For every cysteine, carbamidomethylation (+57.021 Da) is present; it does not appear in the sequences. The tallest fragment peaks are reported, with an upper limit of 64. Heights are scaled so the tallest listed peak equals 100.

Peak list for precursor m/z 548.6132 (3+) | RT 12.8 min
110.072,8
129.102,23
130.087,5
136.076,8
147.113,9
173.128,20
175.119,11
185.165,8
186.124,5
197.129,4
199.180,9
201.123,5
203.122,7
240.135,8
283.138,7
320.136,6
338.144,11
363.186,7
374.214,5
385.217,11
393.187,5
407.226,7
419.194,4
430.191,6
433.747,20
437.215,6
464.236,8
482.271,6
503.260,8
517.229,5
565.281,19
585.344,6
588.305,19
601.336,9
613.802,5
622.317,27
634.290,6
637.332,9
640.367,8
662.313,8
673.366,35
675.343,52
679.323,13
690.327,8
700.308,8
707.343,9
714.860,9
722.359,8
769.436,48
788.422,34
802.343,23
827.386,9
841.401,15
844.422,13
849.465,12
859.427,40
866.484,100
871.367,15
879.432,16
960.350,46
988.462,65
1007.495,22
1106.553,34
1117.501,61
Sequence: SLEAHVQSLNTTSEK
Confidence: confident
Molecular formula: C68H114N20O27 | Error: +0.9 ppm | Matched intensity: 25% | Bond coverage: 10 of 14 | Protein: Uncharacterized protein (PPAR00522_LOCUS6785, A0A7S0UZK1) | Protein positions: 301-315 | Neutral mass: 1642.818 Da | Order not fixed by the main ion series: S1-L2, E3-A4, S8-L9, S13-E14
Matched peaks: 110.072 -> imm(H), 129.102 -> y(1)-H2O, 130.087 -> y(1)-NH3, 147.113 -> y(1), 173.128 -> a(2), 201.123 -> b(2), 320.136 -> int EAH-H2O, 338.144 -> int EAH, 363.186 -> y(3), 437.215 -> int EAHV, 464.236 -> y(4), 565.281 -> y(5), 613.802 -> y(11)-NH3++, 622.317 -> y(11)++, 637.332 -> b(6), 679.323 -> y(6), 722.359 -> y(13)++, 879.432 -> y(8), 1007.495 -> y(9), 1106.553 -> y(10)

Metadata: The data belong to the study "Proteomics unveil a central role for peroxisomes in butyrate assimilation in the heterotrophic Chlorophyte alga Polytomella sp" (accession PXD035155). The sample was taken from Polytomella sp. SAG 198.80. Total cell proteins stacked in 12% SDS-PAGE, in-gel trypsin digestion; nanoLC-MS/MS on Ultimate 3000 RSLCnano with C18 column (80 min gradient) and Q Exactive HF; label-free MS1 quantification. Sample conditions: strain: SAG 198.80; material: cells; medium: HBP medium with butyrate (1 gC/L); time: exponential growth phase. Cleavage enzyme: trypsin. Measured on Q Exactive HF.